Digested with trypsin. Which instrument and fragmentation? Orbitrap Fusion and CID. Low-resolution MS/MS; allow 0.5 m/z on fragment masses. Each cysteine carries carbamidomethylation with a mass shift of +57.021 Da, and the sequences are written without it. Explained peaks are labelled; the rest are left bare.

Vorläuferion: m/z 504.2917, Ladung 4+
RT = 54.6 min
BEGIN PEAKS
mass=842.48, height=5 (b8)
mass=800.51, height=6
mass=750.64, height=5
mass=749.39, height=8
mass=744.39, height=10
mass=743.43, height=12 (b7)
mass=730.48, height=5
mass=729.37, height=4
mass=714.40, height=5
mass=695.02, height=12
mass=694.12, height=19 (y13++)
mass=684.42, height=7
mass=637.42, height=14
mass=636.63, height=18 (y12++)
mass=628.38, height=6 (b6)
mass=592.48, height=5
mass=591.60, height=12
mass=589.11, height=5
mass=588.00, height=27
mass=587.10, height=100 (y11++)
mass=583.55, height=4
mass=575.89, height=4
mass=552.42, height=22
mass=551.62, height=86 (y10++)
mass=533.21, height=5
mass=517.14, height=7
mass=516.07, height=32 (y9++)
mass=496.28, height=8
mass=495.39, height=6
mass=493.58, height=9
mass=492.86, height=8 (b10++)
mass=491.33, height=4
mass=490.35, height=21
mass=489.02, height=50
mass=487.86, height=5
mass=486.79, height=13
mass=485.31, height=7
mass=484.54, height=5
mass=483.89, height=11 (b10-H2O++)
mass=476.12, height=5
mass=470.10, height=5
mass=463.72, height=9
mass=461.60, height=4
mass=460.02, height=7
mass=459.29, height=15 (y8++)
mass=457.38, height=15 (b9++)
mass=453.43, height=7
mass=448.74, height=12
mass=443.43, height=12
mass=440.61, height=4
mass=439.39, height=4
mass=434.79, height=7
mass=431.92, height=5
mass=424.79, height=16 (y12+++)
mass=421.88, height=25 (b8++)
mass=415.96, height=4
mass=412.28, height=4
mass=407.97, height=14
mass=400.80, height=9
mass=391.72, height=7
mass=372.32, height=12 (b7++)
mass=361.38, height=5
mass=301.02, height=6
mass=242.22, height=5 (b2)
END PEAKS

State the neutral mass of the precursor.
2013.138 Da, which is the difference m/z − 1.00728 multiplied by 4.

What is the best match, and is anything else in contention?
1. IKSGELDVAALSRDELIGK [99%]

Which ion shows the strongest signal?
mz=587.10; ion=y11++; description=the last 11 residues (AALSRDELIGK), charge 2+